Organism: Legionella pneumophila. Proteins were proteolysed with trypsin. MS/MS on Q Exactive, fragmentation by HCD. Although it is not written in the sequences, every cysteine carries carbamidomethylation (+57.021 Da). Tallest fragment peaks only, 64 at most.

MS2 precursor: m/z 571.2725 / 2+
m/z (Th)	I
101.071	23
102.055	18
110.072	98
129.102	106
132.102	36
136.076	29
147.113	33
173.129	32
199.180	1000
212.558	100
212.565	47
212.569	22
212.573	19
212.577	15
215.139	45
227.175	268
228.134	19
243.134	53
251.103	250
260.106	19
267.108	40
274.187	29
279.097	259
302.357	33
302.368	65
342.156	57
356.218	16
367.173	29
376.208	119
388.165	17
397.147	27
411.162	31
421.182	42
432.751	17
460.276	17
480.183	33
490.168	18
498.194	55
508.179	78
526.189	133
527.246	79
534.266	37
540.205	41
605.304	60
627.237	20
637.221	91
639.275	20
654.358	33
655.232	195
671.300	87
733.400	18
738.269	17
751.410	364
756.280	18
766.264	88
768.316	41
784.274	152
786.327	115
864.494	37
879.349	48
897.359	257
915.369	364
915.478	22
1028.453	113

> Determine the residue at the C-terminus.
Leucine or isoleucine (L/I)

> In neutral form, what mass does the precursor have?
Subtract 1.00728 from the m/z and multiply the result by 2: 1140.530 Da.

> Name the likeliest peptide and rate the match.
IIEDGSHEEL
Conf.: secure, 99%

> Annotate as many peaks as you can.
a2 = 199.180 | y8 = 915.369 | b2 = 227.175 | y8-H2O = 897.359 | y7 = 786.327 | y9 = 1028.453 | Imm-H = 110.072 | y6 = 671.300 | y4 = 527.246 | y2-H2O = 243.134 | y7-H2O = 768.316 | internal HE = 267.108 | y1 = 132.102 | internal GSHE = 411.162 | internal DGSH = 397.147 | Imm-E = 102.055 | b3 = 356.218

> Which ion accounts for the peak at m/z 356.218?
The ion b3 accounts for m/z 356.218: the first 3 residues (IIE), charge 1+.

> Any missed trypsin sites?
No, none.